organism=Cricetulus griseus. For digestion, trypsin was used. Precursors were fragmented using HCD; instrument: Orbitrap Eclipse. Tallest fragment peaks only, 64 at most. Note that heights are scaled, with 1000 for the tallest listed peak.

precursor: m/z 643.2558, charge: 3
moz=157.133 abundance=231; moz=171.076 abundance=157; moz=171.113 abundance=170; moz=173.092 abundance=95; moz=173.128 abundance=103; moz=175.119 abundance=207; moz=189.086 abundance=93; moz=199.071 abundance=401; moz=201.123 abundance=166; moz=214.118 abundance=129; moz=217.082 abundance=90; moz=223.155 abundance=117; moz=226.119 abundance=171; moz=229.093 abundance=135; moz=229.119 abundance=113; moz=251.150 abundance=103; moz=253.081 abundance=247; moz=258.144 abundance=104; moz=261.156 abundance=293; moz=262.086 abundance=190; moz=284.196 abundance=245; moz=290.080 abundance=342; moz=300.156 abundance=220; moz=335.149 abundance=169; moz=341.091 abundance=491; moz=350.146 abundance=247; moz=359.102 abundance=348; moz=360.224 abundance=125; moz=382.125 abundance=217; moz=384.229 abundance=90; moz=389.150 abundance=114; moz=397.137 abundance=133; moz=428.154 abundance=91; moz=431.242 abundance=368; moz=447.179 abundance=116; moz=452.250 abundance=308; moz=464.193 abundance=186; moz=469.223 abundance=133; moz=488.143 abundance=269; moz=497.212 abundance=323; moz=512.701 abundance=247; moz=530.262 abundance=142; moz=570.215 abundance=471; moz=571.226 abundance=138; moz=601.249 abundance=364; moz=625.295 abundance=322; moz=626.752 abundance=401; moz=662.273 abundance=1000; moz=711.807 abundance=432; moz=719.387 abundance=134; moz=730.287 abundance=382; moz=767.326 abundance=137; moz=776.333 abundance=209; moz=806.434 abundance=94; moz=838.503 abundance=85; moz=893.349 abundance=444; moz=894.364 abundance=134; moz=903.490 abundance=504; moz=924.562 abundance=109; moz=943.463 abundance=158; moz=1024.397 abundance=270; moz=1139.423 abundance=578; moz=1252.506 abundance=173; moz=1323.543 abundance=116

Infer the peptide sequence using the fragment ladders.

Precursor at m/z 643.2558 and 3+, hence neutral mass 1926.746 Da.

y series, read from the C-terminus, beginning at water plus a proton (19.018):
y1 175.119: +156.101 = R
y2 335.149: +160.030 = C(+57.02)
y3 464.193: +129.044 = E
y4 601.249: +137.056 = H
y5 730.287: +129.038 = E
y6 893.349: +163.062 = Y
y7 1024.397: +131.048 = M
y8 1139.423: +115.026 = D
y9 1252.506: +113.083 = L/I
y10 1323.543: +71.037 = A
Step from the final y ion to the whole peptide (MH+): 604.21 = a gap of unknown composition

These singly charged ions give only part of the sequence: <gap 604.21>ALDMYEHEC[Carbamidomethyl]R. I and L are not distinguished.

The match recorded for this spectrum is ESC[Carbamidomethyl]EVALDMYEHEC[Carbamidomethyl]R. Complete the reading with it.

Gap 604.21 -> ESC[Carbamidomethyl]EV (604.216)
Its calculated mass is 1926.755 Da, and the precursor gives 1926.746.

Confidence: very high, 99%
Peak labels: y1 at 175.119, y2 at 335.149, y3 at 464.193, y4 at 601.249, y5 at 730.287, y6 at 893.349, y6++ at 447.179, y7 at 1024.397, y7++ at 512.701, y8 at 1139.423, y8++ at 570.215, y9 at 1252.506, y9++ at 626.752, y10 at 1323.543, y10++ at 662.273, y11++ at 711.807, y12++ at 776.333, b2 at 217.082, y12-H2O++ at 767.326, b2-H2O at 199.071, b3-H2O at 359.102, b4-H2O at 488.143, a2 at 189.086, int VA at 171.113, int EV-CO at 201.123, int EV at 229.119, int C[Carbamidomethyl]E-CO at 262.086, int VAL at 284.196, int C[Carbamidomethyl]E at 290.080, int EVA at 300.156, int C[Carbamidomethyl]EV at 389.150